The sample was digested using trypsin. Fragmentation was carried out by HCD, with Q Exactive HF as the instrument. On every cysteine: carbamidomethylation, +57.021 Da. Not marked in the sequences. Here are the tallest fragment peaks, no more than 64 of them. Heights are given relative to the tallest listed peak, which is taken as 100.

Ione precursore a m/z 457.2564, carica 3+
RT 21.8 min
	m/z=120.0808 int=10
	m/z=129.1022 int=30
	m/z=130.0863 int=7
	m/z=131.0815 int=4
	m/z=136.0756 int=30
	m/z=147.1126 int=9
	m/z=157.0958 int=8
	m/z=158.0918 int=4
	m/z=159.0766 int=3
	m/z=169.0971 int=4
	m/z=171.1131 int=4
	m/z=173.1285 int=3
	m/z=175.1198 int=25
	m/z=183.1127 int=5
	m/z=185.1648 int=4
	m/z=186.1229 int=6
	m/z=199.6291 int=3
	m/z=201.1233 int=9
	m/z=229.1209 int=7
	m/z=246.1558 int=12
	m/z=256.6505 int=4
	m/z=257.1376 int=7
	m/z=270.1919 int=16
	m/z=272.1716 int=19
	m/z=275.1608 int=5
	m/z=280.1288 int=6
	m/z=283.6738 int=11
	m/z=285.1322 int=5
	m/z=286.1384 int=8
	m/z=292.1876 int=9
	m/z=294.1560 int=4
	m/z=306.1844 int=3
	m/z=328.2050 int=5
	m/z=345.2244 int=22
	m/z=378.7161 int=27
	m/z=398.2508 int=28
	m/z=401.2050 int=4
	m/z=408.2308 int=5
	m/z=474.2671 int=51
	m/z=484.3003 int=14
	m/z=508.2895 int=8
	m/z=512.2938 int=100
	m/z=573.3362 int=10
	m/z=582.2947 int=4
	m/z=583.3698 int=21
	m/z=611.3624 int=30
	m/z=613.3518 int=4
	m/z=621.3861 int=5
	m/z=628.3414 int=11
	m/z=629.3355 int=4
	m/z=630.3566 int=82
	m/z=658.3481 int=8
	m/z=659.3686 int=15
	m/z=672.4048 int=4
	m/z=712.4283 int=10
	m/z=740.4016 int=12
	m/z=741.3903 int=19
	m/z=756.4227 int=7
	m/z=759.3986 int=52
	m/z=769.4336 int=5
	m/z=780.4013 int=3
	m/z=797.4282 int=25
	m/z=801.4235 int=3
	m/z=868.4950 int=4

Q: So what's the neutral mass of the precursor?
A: By the relation M = (m/z − 1.00728) × 3, M is 1368.747 Da.

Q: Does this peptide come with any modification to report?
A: The answer is no.

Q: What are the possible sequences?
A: RIQNVEGVEVAR (prob. 0.99)

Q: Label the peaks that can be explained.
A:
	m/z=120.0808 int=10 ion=n/a
	m/z=129.1022 int=30 ion=int. GV-CO
	m/z=130.0863 int=7 ion=n/a
	m/z=131.0815 int=4 ion=n/a
	m/z=136.0756 int=30 ion=n/a
	m/z=147.1126 int=9 ion=n/a
	m/z=157.0958 int=8 ion=int. GV
	m/z=158.0918 int=4 ion=y1-NH3
	m/z=159.0766 int=3 ion=n/a
	m/z=169.0971 int=4 ion=n/a
	m/z=171.1131 int=4 ion=int. VA
	m/z=173.1285 int=3 ion=n/a
	m/z=175.1198 int=25 ion=y1
	m/z=183.1127 int=5 ion=n/a
	m/z=185.1648 int=4 ion=n/a
	m/z=186.1229 int=6 ion=n/a
	m/z=199.6291 int=3 ion=b3(2+)
	m/z=201.1233 int=9 ion=n/a
	m/z=229.1209 int=7 ion=y4-NH3(2+)
	m/z=246.1558 int=12 ion=y2
	m/z=256.6505 int=4 ion=b4(2+)
	m/z=257.1376 int=7 ion=n/a
	m/z=270.1919 int=16 ion=b2
	m/z=272.1716 int=19 ion=n/a
	m/z=275.1608 int=5 ion=n/a
	m/z=280.1288 int=6 ion=n/a
	m/z=283.6738 int=11 ion=n/a
	m/z=285.1322 int=5 ion=n/a
	m/z=286.1384 int=8 ion=int. VEG
	m/z=292.1876 int=9 ion=n/a
	m/z=294.1560 int=4 ion=n/a
	m/z=306.1844 int=3 ion=b5(2+)
	m/z=328.2050 int=5 ion=n/a
	m/z=345.2244 int=22 ion=y3
	m/z=378.7161 int=27 ion=n/a
	m/z=398.2508 int=28 ion=b3
	m/z=401.2050 int=4 ion=n/a
	m/z=408.2308 int=5 ion=n/a
	m/z=474.2671 int=51 ion=y4
	m/z=484.3003 int=14 ion=a4
	m/z=508.2895 int=8 ion=n/a
	m/z=512.2938 int=100 ion=b4
	m/z=573.3362 int=10 ion=y5
	m/z=582.2947 int=4 ion=n/a
	m/z=583.3698 int=21 ion=a5
	m/z=611.3624 int=30 ion=b5
	m/z=613.3518 int=4 ion=n/a
	m/z=621.3861 int=5 ion=n/a
	m/z=628.3414 int=11 ion=n/a
	m/z=629.3355 int=4 ion=n/a
	m/z=630.3566 int=82 ion=y6
	m/z=658.3481 int=8 ion=n/a
	m/z=659.3686 int=15 ion=n/a
	m/z=672.4048 int=4 ion=n/a
	m/z=712.4283 int=10 ion=n/a
	m/z=740.4016 int=12 ion=b6
	m/z=741.3903 int=19 ion=y7-H2O
	m/z=756.4227 int=7 ion=n/a
	m/z=759.3986 int=52 ion=y7
	m/z=769.4336 int=5 ion=a7
	m/z=780.4013 int=3 ion=b7-NH3
	m/z=797.4282 int=25 ion=b7
	m/z=801.4235 int=3 ion=n/a
	m/z=868.4950 int=4 ion=n/a

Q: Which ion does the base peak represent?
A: The peak at m/z 512.2938 comes from b4, that is, the first 4 residues (RIQN), charge 1+.

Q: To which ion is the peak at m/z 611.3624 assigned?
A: It is b5 at m/z 611.3624: the first 5 residues (RIQNV), charge 1+.

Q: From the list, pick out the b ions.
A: b2, b3, b4, b5, b6 and b7.

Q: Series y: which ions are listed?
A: y1, y2, y3, y4, y5, y6 and y7.